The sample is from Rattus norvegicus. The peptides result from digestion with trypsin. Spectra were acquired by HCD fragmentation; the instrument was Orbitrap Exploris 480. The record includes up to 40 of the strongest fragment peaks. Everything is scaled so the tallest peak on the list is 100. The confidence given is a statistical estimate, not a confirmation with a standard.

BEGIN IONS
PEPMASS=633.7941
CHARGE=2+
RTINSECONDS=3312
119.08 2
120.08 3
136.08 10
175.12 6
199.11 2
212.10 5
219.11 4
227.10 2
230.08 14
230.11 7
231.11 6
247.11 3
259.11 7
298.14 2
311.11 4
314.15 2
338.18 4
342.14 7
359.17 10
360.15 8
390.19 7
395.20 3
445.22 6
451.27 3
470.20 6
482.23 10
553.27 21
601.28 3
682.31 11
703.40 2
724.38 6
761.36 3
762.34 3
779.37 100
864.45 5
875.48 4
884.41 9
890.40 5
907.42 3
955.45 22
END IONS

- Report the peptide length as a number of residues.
  11 residues in total.

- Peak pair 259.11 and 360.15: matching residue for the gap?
  The spacing comes out at 101.04. That corresponds to threonine (T), residue mass 101.05.

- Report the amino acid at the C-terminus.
  R = arginine.

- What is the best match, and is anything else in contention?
  1. [Gln->pyro-Glu]-QFTQPEASYGR, 0.99

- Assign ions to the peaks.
  - imm F, 120.08
- imm Y, 136.08
- y1, 175.12
- PE-CO internal, 199.11
- TQ-H2O internal, 212.10
- PE internal, 227.10
- TQ internal, 230.11
- a2, 231.11
- b2, 259.11
- PEA internal, 298.14
- b3-H2O, 342.14
- b3, 360.15
- y7²⁺, 390.19
- y3, 395.20
- y8-H2O²⁺, 445.22
- b4-H2O, 470.20
- y4, 482.23
- y5, 553.27
- y6, 682.31
- y7-H2O, 761.36
- y7-NH3, 762.34
- y7, 779.37
- y8-NH3, 890.40
- y8, 907.42
Probable second peptide in the scan: YM[Oxidation]AC[Carbamidomethyl]C[Carbamidomethyl]LLYR, charge 2, m/z 633.28; its peaks: b2 311.11, y2 338.18, y3 451.27, y5 724.38, y6 884.41, y7 955.45